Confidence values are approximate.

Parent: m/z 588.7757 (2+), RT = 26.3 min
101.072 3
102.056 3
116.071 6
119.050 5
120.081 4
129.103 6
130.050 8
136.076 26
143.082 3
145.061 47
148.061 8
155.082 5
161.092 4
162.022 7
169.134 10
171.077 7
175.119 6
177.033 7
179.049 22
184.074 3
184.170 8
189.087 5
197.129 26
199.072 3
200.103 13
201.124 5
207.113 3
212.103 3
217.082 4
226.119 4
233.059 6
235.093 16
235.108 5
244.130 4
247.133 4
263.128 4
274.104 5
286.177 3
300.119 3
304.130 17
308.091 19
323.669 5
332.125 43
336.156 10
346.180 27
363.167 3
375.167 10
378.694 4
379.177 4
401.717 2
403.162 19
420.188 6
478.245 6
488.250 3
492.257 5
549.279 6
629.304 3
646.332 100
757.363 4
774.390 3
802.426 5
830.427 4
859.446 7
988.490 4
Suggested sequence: (pyro)-QGYAQPGPGYR
Confidence: very high
Also possible: none
Modified residues: cyclisation to pyroglutamate on the N-terminus
Elemental formula: C53H73N15O16
Calculated mass: 1175.5360 Da
Error: +0.7 ppm
Matched intensity: 41%
Bonds covered: 6 of 10
Source protein: TFG protein (Tfg, Q9Z1A1)
Taxon: Mus musculus
Measured neutral mass: 1175.537 Da
Residues whose order the peaks leave open: Q1-Y3, P8-Y10
Peaks accounted for: 646.332 = y6+, 332.125 = b3+, 136.076 = Y immonium, 403.162 = b4+, 304.130 = a3+, 375.167 = a4+, 420.188 = int GYAQ, 549.279 = y5+, 175.119 = y1+, 492.257 = y4+, 323.669 = y6++, 757.363 = y7-NH3+, 629.304 = y6-NH3+, 774.390 = y7+, 101.072 = Q immonium, 363.167 = int YAQ, 212.103 = int GPG

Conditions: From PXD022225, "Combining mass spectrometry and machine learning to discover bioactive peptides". Sample: Mus musculus. Peptidome map of seven metabolically active mouse tissues (liver, muscle, ileum, brain, pancreas, epididymal and subcutaneous fat) from four diabetes-research mouse groups: leptin receptor-deficient db/db versus db/+ on C57BL/KS, and C57BL/6J on low-fat versus high-fat diet, with 12 animals per group. The data were used to train a machine learning model that ranks candidate bioactive peptides, some of which were then tested for function. Conditions of this sample: material: liver; strain: C57BL/KS; genotype: Lepr db/+; health: lean control; time: age 15 weeks. The peptides were not produced by a protease digestion step. Which fragmentation method? HCD.